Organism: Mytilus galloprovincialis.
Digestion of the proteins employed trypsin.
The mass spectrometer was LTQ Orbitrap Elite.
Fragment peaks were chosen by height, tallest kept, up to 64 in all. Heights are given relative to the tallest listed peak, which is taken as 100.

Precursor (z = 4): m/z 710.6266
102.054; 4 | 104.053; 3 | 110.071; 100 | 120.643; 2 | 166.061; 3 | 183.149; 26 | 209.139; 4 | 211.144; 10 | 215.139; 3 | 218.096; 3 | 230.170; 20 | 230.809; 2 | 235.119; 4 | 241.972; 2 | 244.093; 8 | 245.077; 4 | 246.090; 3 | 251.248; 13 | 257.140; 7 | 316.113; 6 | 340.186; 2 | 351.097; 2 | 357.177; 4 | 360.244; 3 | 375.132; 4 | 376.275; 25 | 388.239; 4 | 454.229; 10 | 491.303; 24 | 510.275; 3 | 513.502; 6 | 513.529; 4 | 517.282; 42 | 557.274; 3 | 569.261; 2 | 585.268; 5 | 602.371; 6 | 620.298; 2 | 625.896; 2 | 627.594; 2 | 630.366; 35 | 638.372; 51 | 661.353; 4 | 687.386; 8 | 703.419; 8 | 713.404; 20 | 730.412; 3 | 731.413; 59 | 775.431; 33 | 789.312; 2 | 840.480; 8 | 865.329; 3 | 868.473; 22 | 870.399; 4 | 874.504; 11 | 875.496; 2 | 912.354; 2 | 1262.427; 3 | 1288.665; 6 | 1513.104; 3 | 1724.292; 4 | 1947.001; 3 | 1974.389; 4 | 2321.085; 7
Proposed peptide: [TMT6plex]-SAELTHPIENMVADEVVHFDK[TMT6plex]
ID confidence: confident
Alternative assignments: n/a
Modified residues: a TMT 6/10/11-plex tag on the N-terminus and a TMT 6/10/11-plex tag on K21; Error: +5.1 ppm; Explained intensity: 84%; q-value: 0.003; Protein: C1q domain-containing protein (MGAL_10B068460, A0A8B6BRR3); Position in protein: 106-126; Protein's organism: Mytilus galloprovincialis; Observed mass: 2838.477 Da; Termini: one end was not made by the enzyme
Fragment ions:
376.275,y1 +K[TMT6plex]
491.303,y2 +D
638.372,y3 +F
775.431,y4 +H
874.504,y5 +V
1288.665,y9
388.239,b2 +[TMT6plex]-SA
517.282,b3 +E
630.366,b4 +L
731.413,b5 +T
868.473,b6 +H
661.353,b10²⁺
713.404,b5-H2O
360.244,a2
602.371,a4
703.419,a5
840.480,a6
183.149,int. PI-CO
211.144,int. PI
215.139,int. LT
218.096,int. NM-CO
235.119,int. HP
244.093,int. EN
245.077,int. DE
246.090,int. NM
316.113,int. ADE
340.186,int. PIE
357.177,int. IEN
375.132,int. ENM
454.229,int. PIEN
585.268,int. PIENM
102.054,Imm-E
104.053,Imm-M
110.071,Imm-H
230.170,intact tag